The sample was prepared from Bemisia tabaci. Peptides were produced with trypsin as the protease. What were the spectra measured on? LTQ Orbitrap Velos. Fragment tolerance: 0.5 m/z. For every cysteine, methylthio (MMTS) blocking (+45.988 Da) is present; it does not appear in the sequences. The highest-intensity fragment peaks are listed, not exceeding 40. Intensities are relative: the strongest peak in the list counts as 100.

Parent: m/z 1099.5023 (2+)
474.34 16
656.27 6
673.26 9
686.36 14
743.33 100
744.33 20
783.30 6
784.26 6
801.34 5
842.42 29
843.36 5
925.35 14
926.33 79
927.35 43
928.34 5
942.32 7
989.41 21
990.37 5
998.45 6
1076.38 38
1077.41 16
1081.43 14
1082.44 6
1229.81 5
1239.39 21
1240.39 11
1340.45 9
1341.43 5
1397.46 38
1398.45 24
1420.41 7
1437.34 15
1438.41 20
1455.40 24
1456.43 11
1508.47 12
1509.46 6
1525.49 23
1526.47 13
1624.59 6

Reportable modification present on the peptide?
None.

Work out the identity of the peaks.
474.34 [y4] | 686.36 [y6] | 743.33 [y7] | 842.42 [y8] | 989.41 [y9] | 1076.38 [y10] | 1239.39 [y11] | 1340.45 [y12] | 1397.46 [y13] | 1525.49 [y14] | 1624.59 [y15] | 998.45 [y19^2+] | 673.26 [b7] | 801.34 [b8] | 1455.40 [b14] | 1508.47 [y14-17] | 656.27 [b7-17] | 783.30 [b8-18] | 784.26 [b8-17] | 942.32 [b10-17] | 1437.34 [b14-18] | 1438.41 [b14-17] | 744.33 [y7 13C] | 843.36 [y8 13C] | 990.37 [y9 13C] | 1077.41 [y10 13C] | 1240.39 [y11 13C] | 1341.43 [y12 13C] | 1398.45 [y13 13C] | 1456.43 [b14 13C] | 1509.46 [y14-17 13C] | 1526.47 [y14 13C]

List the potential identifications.
SDAEGNVQGTYSFVGPDGIER
Match probability: 99%

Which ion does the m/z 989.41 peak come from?
The m/z 989.41 peak is y9, meaning the last 9 residues (FVGPDGIER), charge 1+.